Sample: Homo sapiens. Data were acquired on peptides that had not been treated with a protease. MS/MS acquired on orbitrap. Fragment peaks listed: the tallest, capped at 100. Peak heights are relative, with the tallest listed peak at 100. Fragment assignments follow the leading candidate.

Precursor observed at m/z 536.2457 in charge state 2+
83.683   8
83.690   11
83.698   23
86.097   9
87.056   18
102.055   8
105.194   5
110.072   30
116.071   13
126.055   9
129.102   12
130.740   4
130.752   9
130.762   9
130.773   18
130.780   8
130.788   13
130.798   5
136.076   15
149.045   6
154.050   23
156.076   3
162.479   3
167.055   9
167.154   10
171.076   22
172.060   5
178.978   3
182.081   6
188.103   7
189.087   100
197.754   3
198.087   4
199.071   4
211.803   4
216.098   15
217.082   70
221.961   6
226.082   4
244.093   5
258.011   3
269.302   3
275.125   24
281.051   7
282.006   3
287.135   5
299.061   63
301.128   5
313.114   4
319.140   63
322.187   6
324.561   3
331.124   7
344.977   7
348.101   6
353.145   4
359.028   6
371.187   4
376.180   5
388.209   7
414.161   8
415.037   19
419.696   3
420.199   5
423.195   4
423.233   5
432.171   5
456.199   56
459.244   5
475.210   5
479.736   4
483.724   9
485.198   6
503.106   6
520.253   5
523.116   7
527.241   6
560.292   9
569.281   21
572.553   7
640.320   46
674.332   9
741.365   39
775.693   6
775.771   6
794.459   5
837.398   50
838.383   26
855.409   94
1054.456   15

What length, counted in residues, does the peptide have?
Peptide length = 9 residues.

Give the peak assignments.
182.08 (y1); 319.14 (y2); 456.20 (y3); 569.28 (y4); 640.32 (y5); 741.37 (y6); 371.19 (y6(2+)); 855.41 (y7); 217.08 (b2); 331.12 (b3); 432.17 (b4); 301.13 (y2-18); 837.40 (y7-18); 838.38 (y7-17); 419.70 (y7-17(2+)); 483.72 (y8-18(2+)); 199.07 (b2-18); 313.11 (b3-18); 414.16 (b4-18); 485.20 (b5-18); 189.09 (a2); 527.24 (precursor-18(2+)); 188.10 (internal-NT-28); 198.09 (internal-NT-18); 216.10 (internal-NT); 226.08 (internal-EN-18); 244.09 (internal-EN); 275.13 (internal-HH); 287.14 (internal-NTA); 322.19 (internal-AIH); 388.21 (internal-IHH); 423.23 (internal-TAIH); 459.24 (internal-AIHH); 86.10 (imm(L/I)); 87.06 (imm(N)); 102.06 (imm(E)); 110.07 (imm(H)); 136.08 (imm(Y))

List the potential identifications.
SENTAIHHY
Posterior probability: 0.99
Could also be: nothing close

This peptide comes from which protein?
Interferon-induced protein with tetratricopeptide repeats 5 (IFIT5, Q13325), residues 392 to 400.